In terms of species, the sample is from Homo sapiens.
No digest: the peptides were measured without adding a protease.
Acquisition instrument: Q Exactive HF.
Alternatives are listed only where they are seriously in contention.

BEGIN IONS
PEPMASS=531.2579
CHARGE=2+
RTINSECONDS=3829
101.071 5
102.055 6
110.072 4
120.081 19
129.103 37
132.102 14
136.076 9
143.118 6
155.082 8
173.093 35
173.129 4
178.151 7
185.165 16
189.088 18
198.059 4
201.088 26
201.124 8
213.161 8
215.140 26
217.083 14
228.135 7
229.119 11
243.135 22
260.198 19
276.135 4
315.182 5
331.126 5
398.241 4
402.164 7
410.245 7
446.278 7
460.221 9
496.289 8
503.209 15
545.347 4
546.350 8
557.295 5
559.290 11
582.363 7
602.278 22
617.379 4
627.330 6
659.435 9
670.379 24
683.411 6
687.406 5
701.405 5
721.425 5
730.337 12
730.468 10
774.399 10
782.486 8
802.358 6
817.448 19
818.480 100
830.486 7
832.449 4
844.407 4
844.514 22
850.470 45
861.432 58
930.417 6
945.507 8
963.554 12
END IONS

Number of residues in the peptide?
A total of 9 residues.

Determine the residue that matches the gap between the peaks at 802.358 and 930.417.
The distance between the peaks is 128.059, which fits the residue mass of glutamine (Q), 128.059.

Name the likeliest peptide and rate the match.
AESFMHVQL
How sure: very high, 99%

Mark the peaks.
101.071 = imm Q, 102.055 = imm E, 110.072 = imm H, 120.081 = imm F, 132.102 = y1, 173.093 = a2, 201.088 = b2, 243.135 = y2-NH3, 496.289 = y4, 503.209 = int. SFMH, 627.330 = y5, 774.399 = y6, 802.358 = b7, 844.407 = y7-NH3, 861.432 = y7, 930.417 = b8